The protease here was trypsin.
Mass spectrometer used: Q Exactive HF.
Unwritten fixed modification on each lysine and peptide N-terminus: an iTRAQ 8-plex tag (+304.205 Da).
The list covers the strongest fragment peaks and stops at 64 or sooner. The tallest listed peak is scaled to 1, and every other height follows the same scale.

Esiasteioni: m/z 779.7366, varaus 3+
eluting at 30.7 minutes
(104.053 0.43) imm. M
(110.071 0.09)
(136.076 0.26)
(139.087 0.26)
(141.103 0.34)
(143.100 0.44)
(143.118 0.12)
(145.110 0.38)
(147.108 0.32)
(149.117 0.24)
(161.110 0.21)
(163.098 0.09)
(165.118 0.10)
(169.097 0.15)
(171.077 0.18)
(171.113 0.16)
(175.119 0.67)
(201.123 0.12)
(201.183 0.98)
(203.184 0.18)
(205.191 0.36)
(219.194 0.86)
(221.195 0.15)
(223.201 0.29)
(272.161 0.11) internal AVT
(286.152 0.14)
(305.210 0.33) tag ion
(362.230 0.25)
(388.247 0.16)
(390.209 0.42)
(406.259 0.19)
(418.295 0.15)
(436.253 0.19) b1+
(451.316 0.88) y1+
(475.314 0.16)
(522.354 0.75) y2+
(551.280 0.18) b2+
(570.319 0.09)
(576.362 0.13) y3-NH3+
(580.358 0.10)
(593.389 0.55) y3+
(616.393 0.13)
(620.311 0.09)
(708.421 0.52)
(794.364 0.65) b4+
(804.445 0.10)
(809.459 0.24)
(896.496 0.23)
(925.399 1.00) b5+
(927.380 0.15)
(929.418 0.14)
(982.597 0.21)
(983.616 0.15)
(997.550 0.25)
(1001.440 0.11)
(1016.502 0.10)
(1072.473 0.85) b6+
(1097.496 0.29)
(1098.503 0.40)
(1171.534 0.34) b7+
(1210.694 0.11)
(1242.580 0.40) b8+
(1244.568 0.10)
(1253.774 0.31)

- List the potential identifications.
  MDENMFVAVTSTNAAK - 99%